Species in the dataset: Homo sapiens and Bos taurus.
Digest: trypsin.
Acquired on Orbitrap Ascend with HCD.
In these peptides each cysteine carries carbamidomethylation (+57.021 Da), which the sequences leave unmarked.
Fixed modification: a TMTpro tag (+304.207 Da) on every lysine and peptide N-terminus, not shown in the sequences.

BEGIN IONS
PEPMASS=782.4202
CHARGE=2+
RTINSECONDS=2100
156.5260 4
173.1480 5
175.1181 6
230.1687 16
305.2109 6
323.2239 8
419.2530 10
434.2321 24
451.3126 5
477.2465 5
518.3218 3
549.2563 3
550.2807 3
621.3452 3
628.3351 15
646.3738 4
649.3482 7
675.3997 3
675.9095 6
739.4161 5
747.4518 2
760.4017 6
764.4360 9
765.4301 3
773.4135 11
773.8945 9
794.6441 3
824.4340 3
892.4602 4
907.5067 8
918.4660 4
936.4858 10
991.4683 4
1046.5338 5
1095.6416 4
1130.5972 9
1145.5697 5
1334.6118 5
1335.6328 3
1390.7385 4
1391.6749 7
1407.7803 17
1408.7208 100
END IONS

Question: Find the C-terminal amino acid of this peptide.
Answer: Arginine [R].

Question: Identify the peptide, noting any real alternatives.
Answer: NVQQQLDATSR (very strong, 99%)

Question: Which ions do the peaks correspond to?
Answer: 175.1181 y1; 305.2109 whole tag; 419.2530 b1; 434.2321 y4; 518.3218 b2; 549.2563 y5; 646.3738 b3; 773.4135 parent-H2O++; 773.8945 parent-NH3++; 918.4660 y8; 1046.5338 y9; 1130.5972 b7; 1145.5697 y10